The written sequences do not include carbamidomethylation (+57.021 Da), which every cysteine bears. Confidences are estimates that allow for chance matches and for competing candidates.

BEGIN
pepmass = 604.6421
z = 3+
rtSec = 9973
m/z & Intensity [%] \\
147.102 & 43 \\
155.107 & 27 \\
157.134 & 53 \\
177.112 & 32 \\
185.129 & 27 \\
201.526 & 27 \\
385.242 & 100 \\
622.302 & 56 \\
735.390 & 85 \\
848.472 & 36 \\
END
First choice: AIDYEQMLLLMMNVK
Confidence in the match: highly likely, 90%
Other candidates: nothing close
Chemical formula: C80H134N18O23S3
Theoretical neutral mass: 1810.9031 Da
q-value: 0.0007
Protein's organism: Mus musculus
Precursor neutral mass: 1810.904 Da
Stretches of unproven order: A1-I2, D3-L8, M11-K15
Fragment assignments: 157.134 [a2], 185.129 [b2], 622.302 [y5], 735.390 [y6], 848.472 [y7]

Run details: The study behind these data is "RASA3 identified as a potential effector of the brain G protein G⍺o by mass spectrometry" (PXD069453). Sample organism: Mus musculus. Sample conditions: material: whole brain lysate immunoprecipitate; treatment: control IgG IP; extract: gel plug in-gel tryptic digest. The peptides come from proteins digested with trypsin. Instrument of acquisition: Q Exactive Plus.